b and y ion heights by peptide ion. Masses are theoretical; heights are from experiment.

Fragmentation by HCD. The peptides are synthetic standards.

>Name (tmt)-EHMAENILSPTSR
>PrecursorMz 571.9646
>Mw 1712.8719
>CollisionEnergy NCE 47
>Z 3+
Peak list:
mz[175.119] = 20 <y1>
mz[230.629] = 2 <y4^2+>
mz[248.639] = 17 <b2^2+>
mz[262.151] = 4 <y2>
mz[314.160] = 17 <b3^2+>
mz[349.678] = 13 <b4^2+>
mz[359.213] = 40 <b1>
mz[363.199] = 5 <y3>
mz[414.200] = 8 <b5^2+>
mz[460.251] = 13 <y4>
mz[471.221] = 3 <b6^2+>
mz[496.272] = 100 <b2>
mz[547.283] = 20 <y5>
mz[627.312] = 14 <b3>
mz[660.367] = 16 <y6>
mz[698.349] = 7 <b4>
mz[773.452] = 2 <y7>
mz[827.392] = 4 <b5>
mz[887.495] = 2 <y8>
mz[941.435] = 3 <b6>

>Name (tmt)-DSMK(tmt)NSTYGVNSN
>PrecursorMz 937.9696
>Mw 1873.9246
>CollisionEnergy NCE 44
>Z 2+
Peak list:
mz[133.061] = 25 <y1>
mz[220.093] = 23 <y2>
mz[334.136] = 4 <y3>
mz[345.197] = 100 <b1>
mz[432.229] = 64 <b2>
mz[561.305] = 37 <b6^2+>
mz[563.270] = 34 <b3>
mz[611.829] = 35 <b7^2+>
mz[693.360] = 12 <b8^2+>
mz[721.871] = 23 <b9^2+>
mz[722.359] = 10 <y11^2+>
mz[771.405] = 1 <b10^2+>
mz[828.427] = 3 <b11^2+>
mz[920.528] = 7 <b4>
mz[1034.570] = 8 <b5>
mz[1121.603] = 4 <b6>
mz[1222.650] = 3 <b7>
mz[1385.714] = 2 <b8>
mz[1442.735] = 2 <b9>

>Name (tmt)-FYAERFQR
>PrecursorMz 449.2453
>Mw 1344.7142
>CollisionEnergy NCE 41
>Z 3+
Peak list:
mz[175.119] = 50 <y1>
mz[303.178] = 13 <y2>
mz[303.677] = 14 <y4^2+>
mz[377.239] = 100 <b1>
mz[448.745] = 12 <b5^2+>
mz[450.246] = 54 <y3>
mz[485.249] = 12 <y7^2+>
mz[522.279] = 11 <b6^2+>
mz[540.302] = 36 <b2>
mz[611.339] = 29 <b3>
mz[740.382] = 10 <b4>

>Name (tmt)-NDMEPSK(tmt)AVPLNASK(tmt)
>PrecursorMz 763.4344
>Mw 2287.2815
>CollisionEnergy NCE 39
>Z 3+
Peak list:
mz[344.213] = 24 <b1>
mz[376.276] = 50 <y1>
mz[459.240] = 100 <b2>
mz[463.308] = 34 <y2>
mz[534.345] = 19 <y3>
mz[590.281] = 34 <b3>
mz[630.837] = 42 <b7^2+>
mz[648.388] = 25 <y4>
mz[666.355] = 25 <b8^2+>
mz[715.889] = 14 <b9^2+>
mz[719.323] = 61 <b4>
mz[761.472] = 10 <y5>
mz[785.490] = 3 <y11^2+>
mz[816.376] = 8 <b5>
mz[858.525] = 51 <y6>
mz[903.408] = 10 <b6>
mz[957.593] = 7 <y7>
mz[1260.666] = 5 <b7>

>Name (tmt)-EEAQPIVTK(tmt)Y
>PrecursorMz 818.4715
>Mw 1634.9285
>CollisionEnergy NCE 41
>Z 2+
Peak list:
mz[359.213] = 44 <b1>
mz[488.255] = 91 <b2>
mz[539.339] = 23 <y2>
mz[559.292] = 70 <b3>
mz[640.387] = 41 <y3>
mz[687.351] = 100 <b4>
mz[739.455] = 25 <y4>
mz[784.404] = 17 <b5>
mz[897.488] = 20 <b6>
mz[949.592] = 33 <y6>
mz[996.556] = 8 <b7>
mz[1077.651] = 2 <y7>
mz[1097.604] = 2 <b8>
mz[1148.688] = 2 <y8>
mz[1277.730] = 1 <y9>

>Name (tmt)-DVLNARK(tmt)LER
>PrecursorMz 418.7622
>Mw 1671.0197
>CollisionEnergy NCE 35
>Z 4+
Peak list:
mz[175.119] = 16 <y1>
mz[304.162] = 2 <y2>
mz[334.552] = 3 <y6^3+>
mz[345.197] = 22 <b1>
mz[387.755] = 9 <y4^2+>
mz[410.261] = 3 <y8^3+>
mz[417.246] = 3 <y3>
mz[419.268] = 100 <b7^3+>
mz[443.284] = 23 <y9^3+>
mz[444.266] = 33 <b2>
mz[449.769] = 2 <b6^2+>
mz[499.977] = 15 <b9^3+>
mz[557.350] = 9 <b3>
mz[558.346] = 4 <y7^2+>
mz[614.888] = 1 <y8^2+>
mz[671.393] = 6 <b4>
mz[742.430] = 1 <b5>